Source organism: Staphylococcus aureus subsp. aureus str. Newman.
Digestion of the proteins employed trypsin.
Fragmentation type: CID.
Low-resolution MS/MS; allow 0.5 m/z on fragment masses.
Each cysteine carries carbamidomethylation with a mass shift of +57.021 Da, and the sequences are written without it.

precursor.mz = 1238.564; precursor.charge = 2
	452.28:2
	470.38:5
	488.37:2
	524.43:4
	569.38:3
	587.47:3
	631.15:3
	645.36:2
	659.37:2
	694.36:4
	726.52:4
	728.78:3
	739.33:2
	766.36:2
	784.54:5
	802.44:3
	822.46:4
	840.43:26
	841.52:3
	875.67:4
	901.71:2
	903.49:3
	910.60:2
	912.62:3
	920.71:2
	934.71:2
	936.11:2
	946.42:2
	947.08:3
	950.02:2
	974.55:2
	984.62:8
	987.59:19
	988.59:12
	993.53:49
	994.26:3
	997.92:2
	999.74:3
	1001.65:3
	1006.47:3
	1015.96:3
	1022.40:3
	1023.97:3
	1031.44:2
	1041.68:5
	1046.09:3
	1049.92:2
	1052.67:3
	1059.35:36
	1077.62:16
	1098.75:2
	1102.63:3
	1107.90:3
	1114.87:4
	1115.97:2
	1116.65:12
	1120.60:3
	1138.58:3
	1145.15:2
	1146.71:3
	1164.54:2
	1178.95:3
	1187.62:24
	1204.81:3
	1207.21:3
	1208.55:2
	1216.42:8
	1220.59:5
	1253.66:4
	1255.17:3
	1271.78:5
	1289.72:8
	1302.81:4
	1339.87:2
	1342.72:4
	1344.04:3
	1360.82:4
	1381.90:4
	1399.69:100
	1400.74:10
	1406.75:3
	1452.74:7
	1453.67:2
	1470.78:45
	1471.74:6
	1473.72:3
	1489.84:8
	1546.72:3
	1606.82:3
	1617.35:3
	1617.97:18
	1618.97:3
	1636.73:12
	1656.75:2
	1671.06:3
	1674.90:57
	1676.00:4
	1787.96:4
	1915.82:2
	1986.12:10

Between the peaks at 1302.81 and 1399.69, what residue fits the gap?
For a gap of 96.88, the match is proline (P), with residue mass 97.05.

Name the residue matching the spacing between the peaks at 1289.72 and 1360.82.
The distance between the peaks is 71.10, which fits the residue mass of alanine (A), 71.04.

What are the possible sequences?
1) TEEMPTLGFAPDAEFPCIHGEK, 99%

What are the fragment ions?
452.28 [y4-H2O], 470.38 [y4], 726.52 [y6-NH3], 784.54 [b7-H2O], 802.44 [b7], 822.46 [y7-H2O], 840.43 [y7], 984.62 [y18-H2O^2], 987.59 [y8], 993.53 [y18^2], 1059.35 [y19^2], 1077.62 [b10], 1116.65 [y9], 1146.71 [a11], 1187.62 [y10], 1271.78 [b12-H2O], 1289.72 [b12], 1302.81 [y11], 1342.72 [b13-H2O], 1360.82 [b13], 1399.69 [y12], 1400.74 [y12 13C], 1452.74 [y13-H2O], 1470.78 [y13], 1489.84 [b14], 1617.97 [y14], 1636.73 [b15], 1674.90 [y15], 1676.00 [y15 13C], 1787.96 [y16], 1986.12 [y18]